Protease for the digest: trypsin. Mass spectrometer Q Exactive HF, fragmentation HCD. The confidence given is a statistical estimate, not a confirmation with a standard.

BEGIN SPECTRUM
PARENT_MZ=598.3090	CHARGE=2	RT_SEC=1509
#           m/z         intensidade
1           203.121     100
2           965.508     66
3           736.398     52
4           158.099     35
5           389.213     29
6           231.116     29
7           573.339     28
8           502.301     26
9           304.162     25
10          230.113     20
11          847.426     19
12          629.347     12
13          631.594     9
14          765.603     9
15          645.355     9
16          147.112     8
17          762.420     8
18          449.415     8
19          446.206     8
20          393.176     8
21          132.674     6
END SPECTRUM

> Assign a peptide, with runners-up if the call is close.
MVTQYAIGGQK
Confidence in the match: very high

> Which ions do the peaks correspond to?
147.112 y1, 203.121 a2, 230.113 TQ internal, 231.116 b2, 389.213 y4, 393.176 TQY internal, 502.301 y5, 573.339 y6, 736.398 y7, 847.426 y8-17, 965.508 y9

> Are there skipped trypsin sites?
There are none.

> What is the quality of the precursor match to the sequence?
A theoretical m/z of 598.3106 puts the error at -2.7 ppm.